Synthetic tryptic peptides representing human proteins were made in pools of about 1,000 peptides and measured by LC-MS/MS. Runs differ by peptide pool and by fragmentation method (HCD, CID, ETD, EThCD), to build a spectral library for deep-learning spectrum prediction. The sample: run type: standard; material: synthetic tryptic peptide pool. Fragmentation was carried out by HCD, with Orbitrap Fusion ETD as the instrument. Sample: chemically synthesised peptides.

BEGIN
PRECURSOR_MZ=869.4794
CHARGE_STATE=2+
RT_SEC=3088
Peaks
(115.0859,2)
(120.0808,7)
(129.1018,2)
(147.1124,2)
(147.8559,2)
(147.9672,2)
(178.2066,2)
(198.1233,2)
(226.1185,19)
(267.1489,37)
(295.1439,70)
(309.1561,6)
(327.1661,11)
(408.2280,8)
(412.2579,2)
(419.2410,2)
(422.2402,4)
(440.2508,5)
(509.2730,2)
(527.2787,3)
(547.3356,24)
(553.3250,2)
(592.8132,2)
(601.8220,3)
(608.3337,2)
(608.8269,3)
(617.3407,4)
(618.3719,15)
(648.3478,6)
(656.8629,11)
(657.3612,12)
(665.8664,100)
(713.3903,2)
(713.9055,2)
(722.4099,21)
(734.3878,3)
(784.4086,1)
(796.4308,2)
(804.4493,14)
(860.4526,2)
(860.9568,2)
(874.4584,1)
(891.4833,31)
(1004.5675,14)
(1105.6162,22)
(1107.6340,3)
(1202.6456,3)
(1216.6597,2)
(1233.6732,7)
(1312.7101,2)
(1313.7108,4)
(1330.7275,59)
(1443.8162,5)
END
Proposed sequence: FFLPQTLSWAPRFK
Probability: 0.99
Modified residues: none; Molecular formula: C87H124N20O18; Precursor mass error: +2.3 ppm; Explained intensity: 92%; Backbone bonds with an ion: 10 of 13; Neutral mass: 1736.944 Da; Stretches of unproven order: P11-F13
Peaks accounted for:
m/z 147.11: y1 +K
m/z 547.34: y4 +PRF
m/z 618.37: y5 +A
m/z 804.45: y6 +W
m/z 891.48: y7 +S
m/z 1004.57: y8 +L
m/z 1105.62: y9 +T
m/z 1233.67: y10 +Q
m/z 617.34: y10++
m/z 1330.73: y11 +P
m/z 665.87: y11++
m/z 1443.82: y12 +L
m/z 722.41: y12++
m/z 295.14: b2 +FF
m/z 408.23: b3 +L
m/z 734.39: b6 +PQT
m/z 796.43: b13++
m/z 129.10: y1-H2O
m/z 874.46: y7-NH3
m/z 608.33: y10-H2O++
m/z 608.83: y10-NH3++
m/z 1312.71: y11-H2O
m/z 1313.71: y11-NH3
m/z 656.86: y11-H2O++
m/z 267.15: a2
m/z 860.96: parent-NH3++
m/z 198.12: int. PQ-CO
m/z 226.12: int. PQ
m/z 309.16: int. PQT-H2O
m/z 327.17: int. PQT
m/z 440.25: int. LPQT
m/z 527.28: int. PQTLS
m/z 120.08: Imm-F
m/z 657.36: y11-H2O++ 13C